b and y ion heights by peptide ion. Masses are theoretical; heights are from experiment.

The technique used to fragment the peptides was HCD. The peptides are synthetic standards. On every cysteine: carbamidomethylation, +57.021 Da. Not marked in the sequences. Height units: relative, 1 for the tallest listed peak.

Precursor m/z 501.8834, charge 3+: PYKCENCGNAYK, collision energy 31
(147.11,0.49) <y1>;(261.12,0.14) <b2>;(310.18,0.33) <y2>;(339.65,0.08) <b5^2>;(356.66,0.10) <y6^2>
(381.21,0.15) <y3>;(389.22,0.08) <b3>;(396.67,0.16) <b6^2>;(476.69,0.06) <b7^2>;(495.26,0.19) <y4>
(505.20,0.04) <b8^2>;(549.25,0.04) <b4>;(552.28,0.67) <y5>;(558.22,0.05) <y9^2>;(562.22,0.15) <b9^2>
(597.74,0.20) <b10^2>;(622.26,0.55) <y10^2>;(678.29,0.28) <b5>;(703.79,1.00) <y11^2>;(712.31,0.58) <y6>
(792.33,0.09) <b6>;(826.35,0.21) <y7>;(955.39,0.12) <y8>;(1115.42,0.40) <y9>;(1194.47,0.05) <b10>

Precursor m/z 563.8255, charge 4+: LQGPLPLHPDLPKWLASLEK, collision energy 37
(147.11,0.57) <y1>;(242.15,1.00) <b2>;(276.16,0.42) <y2>;(299.17,0.16) <b3>;(389.24,0.26) <y3>
(423.74,0.07) <y7^2>;(428.76,0.15) <b8^2>;(466.27,0.08) <y12^3>;(476.27,0.52) <y4>;(487.79,0.11) <y8^2>
(511.95,0.18) <y13^3>;(536.31,0.33) <y9^2>;(547.31,0.86) <y5>;(582.00,0.41) <y15^3>;(592.86,0.17) <y10^2>
(660.39,0.81) <y6>;(698.90,0.75) <y12^2>;(767.42,0.61) <y13^2>;(823.97,0.08) <y14^2>;(846.47,0.73) <y7>
(872.49,0.70) <y15^2>;(929.04,0.10) <y16^2>;(974.57,0.16) <y8>;(1053.59,0.07) <b19^2>;(1071.62,0.40) <y9>
(1184.70,0.12) <y10>;(1299.73,0.08) <y11>;(1396.78,0.79) <y12>

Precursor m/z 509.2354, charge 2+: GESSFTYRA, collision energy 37
(187.07,0.59) <b2>;(246.16,0.09) <y2>;(274.10,0.07) <b3>;(329.17,0.03) <y5^2>;(361.14,0.01) <b4>
(409.22,0.28) <y3>;(510.27,0.88) <y4>;(657.34,0.72) <y5>;(744.37,0.52) <y6>;(831.40,1.00) <y7>

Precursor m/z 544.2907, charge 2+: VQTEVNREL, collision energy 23
(132.10,0.01) <y1>;(228.13,0.45) <b2>;(261.14,0.01) <y2>;(329.18,0.06) <b3>;(414.22,0.01) <b7^2>
(417.25,0.02) <y3>;(430.73,0.02) <y7^2>;(458.22,0.03) <b4>;(478.74,0.07) <b8^2>;(494.76,0.08) <y8^2>
(531.29,0.10) <y4>;(557.29,0.02) <b5>;(630.36,0.11) <y5>;(671.34,0.01) <b6>;(759.40,0.13) <y6>
(827.44,0.03) <b7>;(860.45,1.00) <y7>;(956.48,0.01) <b8>;(988.51,0.03) <y8>

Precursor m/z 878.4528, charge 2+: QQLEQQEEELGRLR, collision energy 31
(175.12,1.00) <y1>;(257.12,0.74) <b2>;(288.20,0.25) <y2>;(370.21,0.28) <b3>;(499.25,0.24) <b4>
(501.33,0.14) <y4>;(614.41,0.52) <y5>;(627.31,0.07) <b5>;(629.33,0.94) <y10^2>;(693.85,0.17) <y11^2>
(743.45,0.36) <y6>;(750.39,0.41) <y12^2>;(791.40,0.21) <b13^2>;(814.42,0.28) <y13^2>;(872.49,0.44) <y7>
(884.41,0.05) <b7>;(1001.54,0.14) <y8>;(1129.60,0.08) <y9>;(1257.65,0.23) <y10>;(1499.78,0.08) <y12>
(1581.79,0.14) <b13>

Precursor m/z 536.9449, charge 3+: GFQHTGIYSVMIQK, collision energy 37
(147.11,0.32) <y1>;(205.10,0.11) <b2>;(275.17,0.66) <y2>;(333.16,0.09) <b3>;(388.26,0.58) <y3>
(470.21,0.20) <b4>;(519.30,0.95) <y4>;(571.26,0.30) <b5>;(618.36,0.42) <y5>;(628.28,0.59) <b6>
(705.40,1.00) <y6>;(741.37,0.73) <b7>;(868.46,0.26) <y7>;(904.43,0.11) <b8>

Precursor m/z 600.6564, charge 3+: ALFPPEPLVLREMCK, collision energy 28
(147.11,0.02) <y1>;(185.13,0.14) <b2>;(332.20,0.04) <b3>;(573.31,0.11) <y9^2>;(637.83,0.02) <y10^2>
(686.36,0.41) <y11^2>;(734.89,1.00) <y12^2>;(808.42,0.13) <y13^2>;(836.41,0.01) <y6>;(935.48,0.01) <y7>
(1145.62,0.06) <y9>;(1274.66,0.01) <y10>;(1371.71,0.02) <y11>

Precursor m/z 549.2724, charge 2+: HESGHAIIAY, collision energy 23
(182.08,0.07) <y1>;(253.12,0.14) <y2>;(267.11,0.03) <b2>;(274.61,0.02) <b5^2>;(310.13,0.24) <b6^2>
(354.14,0.01) <b3>;(366.20,0.09) <y3>;(366.67,0.74) <b7^2>;(411.16,0.01) <b4>;(423.22,1.00) <b8^2>
(458.74,0.90) <b9^2>;(479.29,0.01) <y4>;(548.22,0.03) <b5>;(550.32,0.01) <y5>;(619.26,0.09) <b6>
(687.38,0.01) <y6>;(732.34,0.21) <b7>;(744.40,0.01) <y7>;(831.44,0.02) <y8>;(845.43,0.09) <b8>
(916.46,0.03) <b9>;(960.48,0.01) <y9>

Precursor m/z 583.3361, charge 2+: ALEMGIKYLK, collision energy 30
(147.11,0.41) <y1>;(185.13,1.00) <b2>;(260.20,0.12) <y2>;(314.17,0.48) <b3>;(423.26,0.18) <y3>
(426.75,0.15) <y7^2>;(491.28,0.61) <y8^2>;(502.23,0.03) <b5>;(547.82,0.30) <y9^2>;(551.36,0.15) <y4>
(615.32,0.05) <b6>;(664.44,0.07) <y5>;(721.46,0.67) <y6>;(852.50,0.74) <y7>;(906.48,0.11) <b8>
(981.54,0.92) <y8>;(1019.56,0.14) <b9>

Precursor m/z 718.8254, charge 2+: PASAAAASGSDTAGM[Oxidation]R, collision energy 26
(169.10,0.22) <b2>;(175.12,0.06) <y1>;(256.13,0.33) <b3>;(327.17,0.33) <b4>;(379.18,0.13) <y3>
(398.20,0.65) <b5>;(450.21,0.05) <y4>;(469.24,0.66) <b6>;(540.28,0.53) <b7>;(551.26,0.15) <y5>
(627.31,0.23) <b8>;(634.78,0.10) <y14^2>;(666.29,0.10) <y6>;(670.30,0.08) <y15^2>;(684.33,0.07) <b9>
(753.32,0.15) <y7>;(810.34,0.62) <y8>;(886.39,0.06) <b11>;(897.37,1.00) <y9>;(968.41,0.98) <y10>
(1039.45,0.74) <y11>;(1110.48,0.42) <y12>;(1181.52,0.14) <y13>;(1268.55,0.21) <y14>